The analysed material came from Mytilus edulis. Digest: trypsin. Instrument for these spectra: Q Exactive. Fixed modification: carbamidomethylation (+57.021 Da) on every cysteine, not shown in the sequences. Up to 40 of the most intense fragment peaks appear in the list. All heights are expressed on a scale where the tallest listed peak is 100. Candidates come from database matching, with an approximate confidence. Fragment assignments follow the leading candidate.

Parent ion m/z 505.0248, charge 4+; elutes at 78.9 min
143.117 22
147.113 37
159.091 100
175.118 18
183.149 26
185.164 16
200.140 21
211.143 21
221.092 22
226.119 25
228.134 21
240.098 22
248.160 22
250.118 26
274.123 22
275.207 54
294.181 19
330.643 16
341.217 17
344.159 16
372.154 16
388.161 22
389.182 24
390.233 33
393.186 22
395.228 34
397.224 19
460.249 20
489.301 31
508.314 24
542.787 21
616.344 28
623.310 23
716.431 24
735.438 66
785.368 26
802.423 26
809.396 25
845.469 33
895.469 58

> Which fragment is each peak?
* 147.113 = y1
* 275.207 = y2
* 390.233 = y3
* 489.301 = y4
* 716.431 = y6
* 845.469 = y7
* 616.344 = b5
* 802.423 = b6
* 542.787 = y9-H2O++
* 389.182 = b3-NH3
* 250.118 = a2
* 372.154 = int. QEN
* 397.224 = int. PIW
* 159.091 = imm W

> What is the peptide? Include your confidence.
NYKPIWLEQENLVDKK (0.99)
Likely co-fragmented peptide: LCNILFTK (2+, m/z 504.78): y2 248.160, b2 274.123, y3 395.228, y4 508.314, y6 735.438, y7 895.469